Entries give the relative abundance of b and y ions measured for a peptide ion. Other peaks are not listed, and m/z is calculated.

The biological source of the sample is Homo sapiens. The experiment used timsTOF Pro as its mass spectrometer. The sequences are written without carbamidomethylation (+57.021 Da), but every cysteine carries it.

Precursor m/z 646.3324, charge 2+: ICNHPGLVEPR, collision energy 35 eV
401.214[362] "y3"|525.224[637] "b4"
622.277[887] "b5"|670.388[749] "y6"
767.441[999] "y7"|904.500[549] "y8"
1020.493[350] "b9"

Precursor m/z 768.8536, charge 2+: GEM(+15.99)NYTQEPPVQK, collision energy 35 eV
275.171[999] "y2"|471.293[586] "y4"
568.345[620] "y5"|611.213[344] "b5"
825.446[672] "y7"|926.494[896] "y8"
1203.600[758] "y10"

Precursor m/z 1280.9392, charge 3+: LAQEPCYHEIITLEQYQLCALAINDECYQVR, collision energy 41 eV
274.187[245] "y2"|402.246[666] "y3"
565.309[705] "y4"|725.340[470] "y5"
726.351[392] "y12++"|854.383[255] "y6"
913.443[431] "b15++"|926.938[264] "y15++"
969.409[235] "y7"|994.975[255] "b16++"
1083.452[118] "y8"|1115.546[431] "b18++"
1137.020[656] "y18++"|1196.536[666] "y9"
1231.080[294] "b20++"|1241.562[255] "b10"
1244.086[852] "y20++"|1267.574[999] "y10"
1287.622[930] "b21++"|1300.628[764] "y21++"
1323.141[382] "b22++"|1354.646[206] "b11"
1379.683[274] "b23++"|1380.658[548] "y11"
1558.739[108] "b26++"|1568.778[392] "b13"
1638.754[304] "b27++"

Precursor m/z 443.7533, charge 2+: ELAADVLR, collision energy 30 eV
243.134[70] "b2"|288.203[107] "y2"
387.271[228] "y3"|502.298[437] "y4"
573.336[460] "y5"|644.373[999] "y6"
757.457[81] "y7"

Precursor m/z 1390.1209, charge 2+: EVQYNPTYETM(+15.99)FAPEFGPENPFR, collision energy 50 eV
357.177[999] "b3"|419.240[842] "y3"
520.240[699] "b4"|533.283[828] "y4"
634.283[642] "b5"|759.378[471] "y6"
816.400[757] "y7"|832.384[171] "b7"
995.447[856] "b8"|1092.511[671] "y9"
1124.490[528] "b9"|1189.564[913] "y10"
1260.601[699] "y11"|1407.669[885] "y12"

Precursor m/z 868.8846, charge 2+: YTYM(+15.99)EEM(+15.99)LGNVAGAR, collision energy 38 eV
246.156[586] "y2"|303.178[492] "y3"
374.215[803] "y4"|428.182[500] "b3"
473.283[767] "y5"|575.217[579] "b4"
587.326[174] "y6"|644.347[999] "y7"
704.260[413] "b5"|757.432[456] "y8"
833.302[333] "b6"|904.467[398] "y9"
980.338[80] "b7"|1033.510[340] "y10"
1093.422[80] "b8"|1162.552[376] "y11"
1264.486[195] "b10"|1309.588[232] "y12"
1472.651[601] "y13"

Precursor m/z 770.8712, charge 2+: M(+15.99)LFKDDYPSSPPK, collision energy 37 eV
244.166[923] "y2"|261.127[405] "b2"
341.218[999] "y3"|408.195[266] "b3"
428.250[158] "y4"|515.282[341] "y5"
612.335[360] "y6"|651.317[310] "b5"
766.344[455] "b6"|775.398[563] "y7"
890.425[209] "y8"|929.407[461] "b7"
1005.452[436] "y9"|1113.492[126] "b9"
1133.547[278] "y10"|1200.524[651] "b10"

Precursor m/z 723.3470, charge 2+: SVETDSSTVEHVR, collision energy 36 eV
274.187[357] "y2"|316.150[362] "b3"
411.246[861] "y3"|417.198[484] "b4"
532.225[224] "b5"|540.289[999] "y4"
619.257[235] "b6"|639.357[479] "y5"
706.289[255] "b7"|740.405[820] "y6"
807.337[122] "b8"|827.437[387] "y7"
906.405[418] "b9"|914.469[632] "y8"
1029.496[275] "y9"|1130.544[331] "y10"
1172.507[122] "b11"|1259.586[423] "y11"
1271.575[403] "b12"

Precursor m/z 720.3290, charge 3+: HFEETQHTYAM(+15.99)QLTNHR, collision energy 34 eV
285.135[386] "b2"|312.178[234] "y2"
414.177[658] "b3"|426.221[600] "y3"
455.196[474] "b7++"|493.745[677] "y8++"
505.720[538] "b8++"|527.268[999] "y4"
587.252[961] "b9++"|622.770[335] "b10++"
625.801[538] "y10++"|640.353[461] "y5"
644.267[63] "b5"|696.288[531] "b11++"
768.411[512] "y6"|772.326[63] "b6"
808.884[626] "y13++"|816.859[76] "b13++"
867.383[411] "b14++"|915.447[272] "y7"
937.926[367] "y15++"|986.484[171] "y8"
1011.460[266] "y16++"|1149.547[247] "y9"
1173.496[177] "b9"|1250.595[183] "y10"

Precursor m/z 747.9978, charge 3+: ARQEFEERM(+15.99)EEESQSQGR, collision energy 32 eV
228.146[837] "b2"|447.231[487] "y4"
485.247[587] "b4"|523.754[824] "b8++"
575.290[375] "y5"|598.746[687] "y10++"
661.793[487] "b10++"|662.322[500] "y6"
676.797[961] "y11++"|741.318[749] "y12++"
761.358[287] "b6"|791.364[287] "y7"
879.373[999] "y14++"|890.400[137] "b7"
920.407[350] "y8"|943.895[337] "y15++"
1007.924[724] "y16++"|1034.437[787] "b17++"
1049.449[450] "y9"

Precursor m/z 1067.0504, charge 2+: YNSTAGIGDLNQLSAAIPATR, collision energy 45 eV
276.167[85] "y2"|278.114[170] "b2"
347.204[206] "y3"|365.146[170] "b3"
444.257[999] "y4"|466.193[147] "b4"
537.230[259] "b5"|557.341[265] "y5"
594.252[455] "b6"|628.378[324] "y6"
699.415[236] "y7"|707.336[177] "b7"
764.357[82] "b8"|786.447[262] "y8"
879.384[282] "b9"|899.531[190] "y9"
992.468[144] "b10"|1027.589[220] "y10"
1106.511[203] "b11"|1141.632[164] "y11"
1254.716[118] "y12"|1347.654[85] "b13"
1426.765[134] "y14"|1539.849[180] "y15"
1576.760[164] "b16"|1689.844[272] "b17"

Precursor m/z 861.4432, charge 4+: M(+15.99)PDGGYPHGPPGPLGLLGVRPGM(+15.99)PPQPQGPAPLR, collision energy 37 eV
245.095[700] "b2"|277.176[846] "y5++"
360.122[291] "b3"|385.256[257] "y3"
418.243[999] "y8++"|436.174[694] "b8++"
464.685[527] "b9++"|474.165[451] "b5"
482.272[354] "y9++"|513.211[458] "b10++"
553.346[368] "y5"|579.325[541] "y11++"
590.248[833] "b12++"|610.367[458] "y6"
637.229[368] "b6"|638.774[624] "b13++"
695.316[395] "b14++"|723.827[361] "b15++"
729.880[756] "y14++"|734.281[381] "b7"
738.426[291] "y7"|780.369[312] "b16++"
807.930[506] "y15++"|835.478[652] "y8"
836.911[194] "b17++"|857.464[666] "y16++"
871.340[347] "b8"|885.975[493] "y17++"
928.362[270] "b9"|942.517[493] "y18++"
963.537[69] "y9"|999.059[312] "y19++"
1027.570[479] "y20++"|1060.590[298] "y10"
1084.112[389] "y21++"|1122.467[215] "b11"
1132.638[486] "y22++"|1143.562[548] "b23++"
1157.643[305] "y11"|1161.149[347] "y23++"
1179.489[333] "b12"|1209.676[423] "y24++"
1258.202[319] "y25++"|1286.713[69] "y26++"
1304.678[402] "y12"|1389.626[69] "b14"
1446.647[257] "b15"|1529.755[69] "b31++"

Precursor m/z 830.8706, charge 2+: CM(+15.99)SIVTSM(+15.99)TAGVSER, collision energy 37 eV
308.073[932] "b2"|391.194[433] "y3"
508.189[500] "b4"|618.321[466] "y6"
708.305[999] "b6"|953.436[649] "y9"
1054.483[166] "y10"